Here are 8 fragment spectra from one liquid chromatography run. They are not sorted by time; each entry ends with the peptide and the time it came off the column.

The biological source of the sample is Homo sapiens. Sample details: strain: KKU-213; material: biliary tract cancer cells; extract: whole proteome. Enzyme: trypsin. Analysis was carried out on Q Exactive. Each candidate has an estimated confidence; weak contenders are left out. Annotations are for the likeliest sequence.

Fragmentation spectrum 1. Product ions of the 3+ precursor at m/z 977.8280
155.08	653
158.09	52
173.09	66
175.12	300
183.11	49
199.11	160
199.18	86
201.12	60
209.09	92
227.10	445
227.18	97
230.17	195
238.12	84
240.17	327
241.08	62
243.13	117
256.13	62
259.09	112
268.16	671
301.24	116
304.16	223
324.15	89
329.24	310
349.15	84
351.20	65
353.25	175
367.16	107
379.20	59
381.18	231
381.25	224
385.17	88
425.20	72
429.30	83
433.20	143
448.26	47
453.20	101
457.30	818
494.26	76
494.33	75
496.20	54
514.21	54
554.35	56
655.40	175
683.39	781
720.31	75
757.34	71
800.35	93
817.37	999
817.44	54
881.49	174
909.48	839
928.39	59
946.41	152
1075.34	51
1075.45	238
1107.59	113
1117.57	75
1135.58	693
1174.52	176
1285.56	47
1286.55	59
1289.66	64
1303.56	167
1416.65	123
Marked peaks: 155.08 internal PG; 158.09 y1-NH3; 175.12 y1; 199.11 internal PE-CO; 199.18 internal LL-CO; 209.09 internal PE-H2O; 227.10 internal PE; 227.18 internal LL; 230.17 whole tag; 238.12 internal PGT-H2O; 241.08 internal EE-H2O; 243.13 internal LE; 256.13 internal PGT; 259.09 internal EE; 268.16 internal PGL; 301.24 a1; 304.16 y2; 324.15 internal PEP; 329.24 b1; 381.18 internal PEPG; 381.25 internal PGLL; 385.17 internal EPGT; 429.30 a2; 433.20 y3; 453.20 internal PEPE; 457.30 b2; 494.26 internal PEPGL; 494.33 internal PGLLL; 514.21 internal PGTEE; 554.35 b3; 655.40 a4; 683.39 b4; 720.31 y6; 800.35 y7-NH3; 817.37 y7; 881.49 a6; 909.48 b6; 928.39 y8-H2O; 946.41 y8; 1075.45 y9; 1107.59 a8; 1117.57 b8-H2O; 1135.58 b8; 1174.52 y10; 1285.56 y11-H2O; 1286.55 y11-H2O isotope; 1289.66 b10; 1303.56 y11; 1416.65 y12
Putative peptide: [TMT6plex]-VQPEPEPEPGLLLEVEEPGTEEER
Chance of being right: 0.99
RT: 117.4 min

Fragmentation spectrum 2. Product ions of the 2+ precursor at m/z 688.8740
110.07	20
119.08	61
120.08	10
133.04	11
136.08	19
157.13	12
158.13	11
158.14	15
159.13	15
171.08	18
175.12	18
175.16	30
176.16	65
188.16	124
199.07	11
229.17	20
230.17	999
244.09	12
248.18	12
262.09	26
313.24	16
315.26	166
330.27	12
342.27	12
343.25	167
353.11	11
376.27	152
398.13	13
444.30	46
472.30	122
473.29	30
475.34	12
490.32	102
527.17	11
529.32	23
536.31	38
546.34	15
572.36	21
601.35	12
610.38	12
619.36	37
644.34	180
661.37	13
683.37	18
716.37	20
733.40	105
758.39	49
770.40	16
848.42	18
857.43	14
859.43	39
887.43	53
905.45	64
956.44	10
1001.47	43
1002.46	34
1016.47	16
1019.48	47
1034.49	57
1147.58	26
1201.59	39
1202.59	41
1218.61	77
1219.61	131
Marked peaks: 230.17 whole tag; 244.09 internal NE; 315.26 a1; 343.25 b1; 376.27 y1; 444.30 a2; 472.30 b2; 473.29 y2-NH3; 490.32 y2; 529.32 b3; 601.35 y3-H2O; 619.36 y3; 644.34 b4; 716.37 y4-NH3; 733.40 y4; 758.39 b5; 848.42 y5; 859.43 a6; 887.43 b6; 905.45 y6; 1001.47 b7; 1016.47 y7-H2O; 1034.49 y7
Putative peptide: [TMT6plex]-IEGDNENK[TMT6plex]
Chance of being right: 0.99
RT: 52.2 min

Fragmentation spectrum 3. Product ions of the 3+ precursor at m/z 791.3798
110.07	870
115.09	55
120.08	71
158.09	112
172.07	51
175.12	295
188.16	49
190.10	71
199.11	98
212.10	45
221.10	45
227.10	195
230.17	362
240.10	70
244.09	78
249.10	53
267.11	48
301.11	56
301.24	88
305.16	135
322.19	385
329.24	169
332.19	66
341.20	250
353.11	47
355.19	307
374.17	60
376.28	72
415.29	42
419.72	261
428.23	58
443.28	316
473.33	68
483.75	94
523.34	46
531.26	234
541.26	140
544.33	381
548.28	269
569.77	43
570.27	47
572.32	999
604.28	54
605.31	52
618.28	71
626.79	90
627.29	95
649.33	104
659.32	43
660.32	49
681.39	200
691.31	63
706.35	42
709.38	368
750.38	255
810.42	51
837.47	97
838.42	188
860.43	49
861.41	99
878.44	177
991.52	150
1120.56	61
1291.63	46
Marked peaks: 110.07 H immonium; 120.08 F immonium; 158.09 y1-NH3; 172.07 internal GN; 175.12 y1; 199.11 internal TP; 227.10 internal PE; 230.17 whole tag; 244.09 internal NE; 249.10 internal EH-H2O; 267.11 internal EH; 301.11 internal QDG; 301.24 a1; 305.16 y2-NH3; 322.19 y2; 329.24 b1; 355.19 b4²⁺; 374.17 internal PEF; 415.29 a2; 419.72 b5²⁺; 443.28 b2; 483.75 b6²⁺; 531.26 y4-NH3; 541.26 b7²⁺; 544.33 a3; 548.28 y4; 569.77 b8²⁺; 570.27 b8²⁺ isotope; 572.32 b3; 618.28 b9-NH3²⁺; 626.79 b9²⁺; 627.29 b9²⁺ isotope; 649.33 y5; 681.39 a4; 691.31 b10²⁺; 709.38 b4; 750.38 y6; 810.42 a5; 838.42 b5; 860.43 y7-H2O; 861.41 y7-NH3; 878.44 y7; 991.52 y8; 1120.56 y9; 1291.63 y11
Putative peptide: [TMT6plex]-VNEHEQDGNELQTTPEFR
Chance of being right: 0.99
RT: 71.9 min

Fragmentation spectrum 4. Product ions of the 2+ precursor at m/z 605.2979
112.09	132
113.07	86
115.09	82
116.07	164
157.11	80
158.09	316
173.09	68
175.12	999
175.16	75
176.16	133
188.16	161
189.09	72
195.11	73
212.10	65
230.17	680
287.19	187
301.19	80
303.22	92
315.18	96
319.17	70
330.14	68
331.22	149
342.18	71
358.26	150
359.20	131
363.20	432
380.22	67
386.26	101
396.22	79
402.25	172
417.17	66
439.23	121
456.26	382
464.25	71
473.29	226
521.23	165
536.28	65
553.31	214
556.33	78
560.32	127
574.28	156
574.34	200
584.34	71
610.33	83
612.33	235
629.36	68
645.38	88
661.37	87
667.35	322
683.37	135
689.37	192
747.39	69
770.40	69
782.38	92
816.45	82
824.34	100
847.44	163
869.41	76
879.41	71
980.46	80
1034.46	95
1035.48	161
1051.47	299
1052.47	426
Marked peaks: 112.09 R-NH3 immonium; 157.11 y1-H2O; 158.09 y1-NH3; 175.12 y1; 230.17 whole tag; 287.19 b1; 330.14 y3-NH3; 358.26 a2; 386.26 b2; 417.17 y4-NH3; 473.29 b3; 521.23 y5; 560.32 b4; 661.37 a5; 689.37 b5; 824.34 y8; 1035.48 b9
Putative peptide: [TMT6plex]-GVSSESSGDR
Chance of being right: 0.99
Likely co-fragmented peptide: [TMT6plex]-TAATASDSTR [z=2] - 363.20 y3; 402.25 b2; 574.34 b4; 645.38 b5; 847.44 b7; 879.41 y9
RT: 32.1 min

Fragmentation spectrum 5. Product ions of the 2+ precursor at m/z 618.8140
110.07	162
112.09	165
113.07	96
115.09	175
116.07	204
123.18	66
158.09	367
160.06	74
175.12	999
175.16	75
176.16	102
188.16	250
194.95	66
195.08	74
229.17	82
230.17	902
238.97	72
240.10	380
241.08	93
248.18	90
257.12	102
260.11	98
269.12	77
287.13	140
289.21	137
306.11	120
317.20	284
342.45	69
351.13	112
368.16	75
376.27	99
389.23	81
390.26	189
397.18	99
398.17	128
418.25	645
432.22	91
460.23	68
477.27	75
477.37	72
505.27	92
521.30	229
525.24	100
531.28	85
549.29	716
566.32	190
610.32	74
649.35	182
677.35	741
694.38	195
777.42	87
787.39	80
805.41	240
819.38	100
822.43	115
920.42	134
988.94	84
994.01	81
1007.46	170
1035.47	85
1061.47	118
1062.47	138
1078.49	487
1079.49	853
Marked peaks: 112.09 R-NH3 immonium; 158.09 y1-NH3; 175.12 y1; 230.17 whole tag; 257.12 internal QQ; 260.11 internal MQ; 287.13 y2-NH3; 289.21 a1; 317.20 b1; 390.26 a2; 418.25 b2; 432.22 y3; 521.30 a3; 531.28 b3-H2O; 549.29 b3; 649.35 a4; 677.35 b4; 777.42 a5; 787.39 b5-H2O; 805.41 b5; 819.38 y6; 920.42 y7
Putative peptide: [TMT6plex]-STMQQQER
Chance of being right: 0.99
RT: 33.6 min

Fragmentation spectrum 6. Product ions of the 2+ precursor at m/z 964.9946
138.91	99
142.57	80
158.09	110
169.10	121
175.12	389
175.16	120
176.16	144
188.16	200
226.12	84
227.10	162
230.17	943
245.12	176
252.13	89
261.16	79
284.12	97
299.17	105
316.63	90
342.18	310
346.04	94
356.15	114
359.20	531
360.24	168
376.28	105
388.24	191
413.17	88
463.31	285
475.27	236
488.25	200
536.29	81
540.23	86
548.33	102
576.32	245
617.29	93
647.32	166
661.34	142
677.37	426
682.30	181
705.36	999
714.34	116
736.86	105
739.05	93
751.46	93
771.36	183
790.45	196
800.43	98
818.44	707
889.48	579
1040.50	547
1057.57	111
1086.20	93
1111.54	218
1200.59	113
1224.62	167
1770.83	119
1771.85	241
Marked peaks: 158.09 y1-NH3; 169.10 internal AP; 175.12 y1; 227.10 internal PE; 230.17 whole tag; 245.12 y2-NH3; 284.12 internal GPE; 342.18 y3-NH3; 356.15 internal PEE; 359.20 y3; 360.24 a2; 388.24 b2; 413.17 internal GPEE; 475.27 b3; 488.25 y4; 540.23 internal PEEPS; 548.33 a4; 576.32 b4; 617.29 y5; 677.37 a5; 705.36 b5; 714.34 y6; 771.36 y7; 790.45 a6; 800.43 b6-H2O; 818.44 b6; 889.48 b7; 1040.50 y10; 1057.57 b9; 1111.54 y11; 1224.62 y12
Putative peptide: [TMT6plex]-GTSTELAPATGPEEPSR
Chance of being right: 0.99
RT: 63.1 min

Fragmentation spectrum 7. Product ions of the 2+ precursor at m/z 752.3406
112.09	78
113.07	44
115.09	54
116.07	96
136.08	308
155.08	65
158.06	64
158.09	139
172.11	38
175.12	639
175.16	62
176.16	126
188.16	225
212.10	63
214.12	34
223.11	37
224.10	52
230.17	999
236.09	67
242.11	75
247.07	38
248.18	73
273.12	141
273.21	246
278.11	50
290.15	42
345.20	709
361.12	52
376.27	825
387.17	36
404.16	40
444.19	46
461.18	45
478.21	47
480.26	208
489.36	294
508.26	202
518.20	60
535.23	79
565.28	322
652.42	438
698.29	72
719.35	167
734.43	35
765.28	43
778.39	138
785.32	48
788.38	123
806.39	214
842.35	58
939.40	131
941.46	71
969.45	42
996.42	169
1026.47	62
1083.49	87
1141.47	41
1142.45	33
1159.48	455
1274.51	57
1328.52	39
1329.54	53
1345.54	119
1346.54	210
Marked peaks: 112.09 R-NH3 immonium; 136.08 Y immonium; 155.08 internal GP; 158.09 y1-NH3; 175.12 y1; 212.10 internal GPG; 224.10 internal PGS-H2O; 230.17 whole tag; 242.11 internal PGS; 247.07 internal MD; 273.12 y2-NH3; 278.11 internal YGG; 290.15 y2; 345.20 b1; 361.12 internal GGMD; 404.16 y3-NH3; 461.18 y4-NH3; 478.21 y4; 480.26 a2; 508.26 b2; 518.20 y5-NH3; 535.23 y5; 565.28 b3; 698.29 y6; 719.35 b5; 778.39 a6; 785.32 y7; 788.38 b6-H2O; 806.39 b6; 842.35 y8; 939.40 y9; 941.46 a7; 969.45 b7; 996.42 y10; 1026.47 b8; 1083.49 b9; 1141.47 y11-H2O; 1142.45 y11-NH3; 1159.48 y11
Putative peptide: [TMT6plex]-DYGPGSYGGMDR
Chance of being right: 0.99
RT: 68.5 min

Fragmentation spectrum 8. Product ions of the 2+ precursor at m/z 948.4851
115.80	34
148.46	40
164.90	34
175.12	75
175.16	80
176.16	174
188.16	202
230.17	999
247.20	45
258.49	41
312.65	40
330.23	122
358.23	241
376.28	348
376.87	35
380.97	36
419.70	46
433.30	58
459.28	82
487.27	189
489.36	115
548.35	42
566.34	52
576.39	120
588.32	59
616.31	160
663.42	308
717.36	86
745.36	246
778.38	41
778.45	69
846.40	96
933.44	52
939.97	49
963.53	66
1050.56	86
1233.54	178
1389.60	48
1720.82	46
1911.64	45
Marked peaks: 230.17 whole tag; 330.23 a1; 358.23 b1; 376.28 y1; 459.28 a2; 487.27 b2; 489.36 y2; 576.39 y3; 588.32 a3; 616.31 b3; 663.42 y4; 717.36 a4; 745.36 b4; 778.45 y5; 846.40 b5; 933.44 b6; 939.97 precursor-NH3²⁺; 963.53 y7; 1050.56 y8; 1233.54 b9; 1389.60 b11-H2O
Putative peptide: [TMT6plex]-QEEETSGQDSSLK[TMT6plex]
Chance of being right: 0.99
RT: 55.5 min